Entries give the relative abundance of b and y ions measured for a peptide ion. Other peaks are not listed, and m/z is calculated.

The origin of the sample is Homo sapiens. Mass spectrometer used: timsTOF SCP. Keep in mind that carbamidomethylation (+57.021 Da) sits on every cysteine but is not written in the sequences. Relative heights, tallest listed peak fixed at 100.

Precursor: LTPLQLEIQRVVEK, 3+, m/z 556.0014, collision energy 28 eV
276.155	73	y2+
557.335	72	y9++
621.364	100	y10++
677.906	68	y11++
726.433	84	y12++
758.452	32	y6+
776.956	75	y13++
871.536	36	y7+
1000.579	16	y8+

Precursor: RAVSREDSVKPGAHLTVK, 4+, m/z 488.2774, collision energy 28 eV
299.190	31	y5++
347.229	49	y3+
407.712	81	b7++
411.745	58	y8++
414.246	19	b4+
451.228	72	b8++
460.313	19	y4+
500.762	23	b9++
564.810	100	b10++
568.843	24	y11++
570.347	16	b5+
597.372	24	y5+
641.847	12	b12++
668.409	15	y6+
677.365	33	b13++
725.430	29	y7+
745.895	35	b14++
814.417	7	b7+
822.483	27	y8+

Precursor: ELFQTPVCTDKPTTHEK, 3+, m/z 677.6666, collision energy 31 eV
243.134	20	b2+
276.155	9	y2+
390.202	12	b3+
478.246	10	y8++
514.262	12	y4+
518.261	14	b4+
528.770	12	y9++
608.785	21	y10++
615.310	7	y5+
619.309	17	b5+
658.319	12	y11++
660.319	20	b11++
706.846	100	y12++
708.845	9	b12++
712.362	11	y6+
757.369	49	y13++
759.369	14	b13++
821.399	23	y14++
840.457	11	y7+
878.422	7	b15++
894.933	34	y15++
951.475	11	y16++
955.484	13	y8+
1056.532	5	y9+
1216.563	7	y10+

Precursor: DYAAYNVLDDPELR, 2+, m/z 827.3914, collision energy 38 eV
279.098	41	b2+
350.135	47	b3+
421.172	73	b4+
514.298	46	y4+
629.325	100	y5+
744.352	100	y6+
797.346	70	b7+
857.436	76	y7+
1233.611	48	y10+
1304.648	8	y11+

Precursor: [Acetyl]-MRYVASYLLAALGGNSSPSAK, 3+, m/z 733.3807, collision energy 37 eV
305.182	52	y3+
402.235	41	y4+
457.215	85	b7++
493.223	93	b3+
513.758	100	b8++
570.299	58	b9++
576.299	41	y6+
605.818	60	b10++
641.337	42	b11++
747.363	49	y8+
750.360	59	b6+
804.385	62	y9+
913.424	24	b7+
917.469	31	y10+
988.506	33	y11+
1026.508	24	b8+
1026.515	34	b20++
1139.592	19	b9+

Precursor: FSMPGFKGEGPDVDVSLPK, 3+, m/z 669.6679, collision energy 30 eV
244.166	54	y2+
366.148	66	b3+
485.266	100	y9++
670.856	90	y13++
744.391	15	y14++
757.445	43	y7+
772.901	79	y15++
821.428	79	y16++
886.948	86	y17++
1026.547	50	y10+

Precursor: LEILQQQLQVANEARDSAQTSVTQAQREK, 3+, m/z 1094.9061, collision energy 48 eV
469.302	19	b4+
560.315	24	y4+
597.361	94	b5+
717.371	6	y13++
725.419	44	b6+
853.478	67	b7+
966.562	43	b8+
1045.515	100	y19++
1095.049	78	y20++
1147.607	57	y10+
1159.078	59	y21++
1215.620	36	y22++
1407.708	72	y25++

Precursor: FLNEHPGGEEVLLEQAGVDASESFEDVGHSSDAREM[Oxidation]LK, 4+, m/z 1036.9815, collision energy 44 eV
407.232	70	y3+
483.240	7	y8++
491.225	60	b9++
605.280	89	b11++
641.304	83	b5+
661.822	87	b12++
730.844	60	y13++
763.413	54	y6+
782.886	59	b14++
846.915	67	b15++
882.434	92	b16++
910.944	78	b17++
960.479	86	b18++
965.472	29	y8+
976.936	66	y17++
1017.992	81	b19++
1020.452	100	y18++
1053.510	66	b20++
1055.971	96	y19++
1113.484	44	y20++
1191.529	71	y22++
1209.553	53	b11+
1227.048	60	y23++
1291.077	47	y24++
1322.638	53	b12+
1412.141	62	y26++

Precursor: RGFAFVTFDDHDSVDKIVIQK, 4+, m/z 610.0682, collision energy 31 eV
275.171	30	y2+
339.690	37	b6++
361.198	14	b3+
364.755	46	y6++
388.255	83	y3+
390.214	51	b7++
422.269	58	y7++
432.235	54	b4+
487.324	79	y4+
515.319	49	y9++
579.304	100	b5+
600.408	19	y5+
641.362	41	y11++
678.372	29	b6+
698.875	41	y12++
728.503	30	y6+
748.334	34	b13++
756.389	81	y13++
779.420	32	b7+
797.868	43	b14++
829.923	37	y14++
843.530	26	y7+
855.381	34	b15++
880.447	30	y15++
919.429	48	b16++
929.981	34	y16++
1029.630	19	y9+
1041.515	27	b9+

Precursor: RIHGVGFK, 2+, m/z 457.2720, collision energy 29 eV
294.181	39	y2+
351.203	77	y3+
407.251	35	b3+
450.271	27	y4+
464.273	66	b4+
507.293	31	y5+
563.341	42	b5+
620.363	100	b6+
644.352	52	y6+
757.436	26	y7+
767.431	31	b7+

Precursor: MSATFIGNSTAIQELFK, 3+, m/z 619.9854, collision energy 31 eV
538.233	31	b5+
651.317	55	b6+
664.366	63	y5+
708.339	56	b7+
777.451	100	y6+
848.488	59	y7+
909.413	51	b9+
949.535	51	y8+
1036.567	34	y9+

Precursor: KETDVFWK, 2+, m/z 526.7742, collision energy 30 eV
333.192	38	y2+
474.219	90	b4+
480.261	11	y3+
573.288	70	b5+
579.329	94	y4+
694.356	100	y5+
720.356	10	b6+
795.404	56	y6+
906.436	36	b7+
924.446	91	y7+

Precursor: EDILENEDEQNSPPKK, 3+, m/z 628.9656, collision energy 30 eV
358.161	76	b3+
469.313	54	y4+
556.345	100	y5+
670.388	70	y6+
707.826	95	y12++
764.368	88	y13++
1042.516	49	y9+

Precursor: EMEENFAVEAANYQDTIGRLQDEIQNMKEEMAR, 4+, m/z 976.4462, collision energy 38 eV
390.133	90	b3+
506.239	43	y4+
519.176	55	b4+
633.218	59	b5+
763.377	41	y6+
780.287	70	b6+
851.324	45	b7+
950.392	14	b8+
974.472	100	y16++
1081.538	54	y18++
1136.519	42	y9+